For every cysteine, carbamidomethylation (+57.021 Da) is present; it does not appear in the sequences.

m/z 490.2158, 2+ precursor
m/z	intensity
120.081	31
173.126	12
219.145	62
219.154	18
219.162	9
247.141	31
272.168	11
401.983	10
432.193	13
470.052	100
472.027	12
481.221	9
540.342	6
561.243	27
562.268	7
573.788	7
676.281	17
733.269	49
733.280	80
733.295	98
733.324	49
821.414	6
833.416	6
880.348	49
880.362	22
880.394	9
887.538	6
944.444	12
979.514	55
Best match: VFGDECPR (confident)
Mods: only the fixed ones
Theoretical neutral mass: 978.4229 Da
Intensity explained: 37%
Bond coverage: 5 of 7
Protein match: ZZ-type domain-containing protein (T265_00358, A0A075A6D4)
Protein positions: 97-104
Order not shown by the fragments: E5-C6, P7-R8
Peak identities: 120.081 -> immonium F; 219.145 -> a2; 247.141 -> b2; 272.168 -> y2; 481.221 -> parent-H2O^2; 561.243 -> y4; 676.281 -> y5; 733.295 -> y6; 880.362 -> y7

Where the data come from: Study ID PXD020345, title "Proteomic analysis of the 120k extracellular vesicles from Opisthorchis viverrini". Sample: Opisthorchis viverrini. Sample conditions: material: 120k extracellular vesicles from adult worm excretory/secretory products; medium: RPMI 1640 with 1% glucose; fraction: gel slice 4. For digestion, trypsin was used. Acquired on TripleTOF 6600.